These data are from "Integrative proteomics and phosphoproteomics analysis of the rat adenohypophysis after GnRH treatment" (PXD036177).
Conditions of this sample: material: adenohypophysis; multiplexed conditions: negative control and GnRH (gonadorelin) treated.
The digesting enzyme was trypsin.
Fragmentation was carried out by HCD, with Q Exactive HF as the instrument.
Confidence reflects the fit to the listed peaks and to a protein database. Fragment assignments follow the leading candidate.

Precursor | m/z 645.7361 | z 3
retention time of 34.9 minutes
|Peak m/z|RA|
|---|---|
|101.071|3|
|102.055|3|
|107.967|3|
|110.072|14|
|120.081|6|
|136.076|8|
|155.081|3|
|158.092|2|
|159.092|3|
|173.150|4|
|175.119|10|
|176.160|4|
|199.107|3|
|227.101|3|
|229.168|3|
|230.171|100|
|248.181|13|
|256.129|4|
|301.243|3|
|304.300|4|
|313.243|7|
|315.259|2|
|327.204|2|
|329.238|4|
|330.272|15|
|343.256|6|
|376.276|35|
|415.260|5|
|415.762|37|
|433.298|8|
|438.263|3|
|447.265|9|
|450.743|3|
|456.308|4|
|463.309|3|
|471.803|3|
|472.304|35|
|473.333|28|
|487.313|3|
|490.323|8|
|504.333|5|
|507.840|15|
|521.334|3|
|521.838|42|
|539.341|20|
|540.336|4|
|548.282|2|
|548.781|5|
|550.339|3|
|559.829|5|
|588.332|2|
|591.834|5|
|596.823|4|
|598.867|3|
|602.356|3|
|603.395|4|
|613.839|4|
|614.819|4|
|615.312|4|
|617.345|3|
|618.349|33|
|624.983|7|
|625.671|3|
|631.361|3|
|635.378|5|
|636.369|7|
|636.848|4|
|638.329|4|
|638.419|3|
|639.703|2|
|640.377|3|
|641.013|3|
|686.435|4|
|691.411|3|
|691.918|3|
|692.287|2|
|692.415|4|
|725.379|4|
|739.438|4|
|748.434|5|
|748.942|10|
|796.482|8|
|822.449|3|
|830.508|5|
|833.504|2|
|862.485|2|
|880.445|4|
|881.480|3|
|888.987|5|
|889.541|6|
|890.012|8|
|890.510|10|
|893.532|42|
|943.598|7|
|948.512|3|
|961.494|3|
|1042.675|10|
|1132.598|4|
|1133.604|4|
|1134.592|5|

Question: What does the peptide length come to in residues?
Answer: 11 amino acid residues.

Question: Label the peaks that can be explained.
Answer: 376.276 is y1 +K[TMT6plex], 539.341 is y2 +Y, 638.419 is y3 +V, 796.482 is y5 +GT, 893.532 is y6 +P, 447.265 is y6^2+, 830.508 is b3 +[TMT6plex]-K[TMT6plex]QD, 415.762 is b3^2+, 943.598 is b4 +L, 472.304 is b4^2+, 1042.675 is b5 +V, 521.838 is b5^2+, 598.867 is b7^2+ +PG, 438.263 is y6-18^2+, 602.356 is y9-17^2+, 256.129 is PGT internal, 101.071 is immonium Q, 136.076 is immonium Y, 230.171 is cleaved tag

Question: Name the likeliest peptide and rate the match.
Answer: [TMT6plex]-K[TMT6plex]QDLVPGTVYK[TMT6plex], very high, 99%

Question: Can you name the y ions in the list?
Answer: y1, y2, y3, y5 and y6.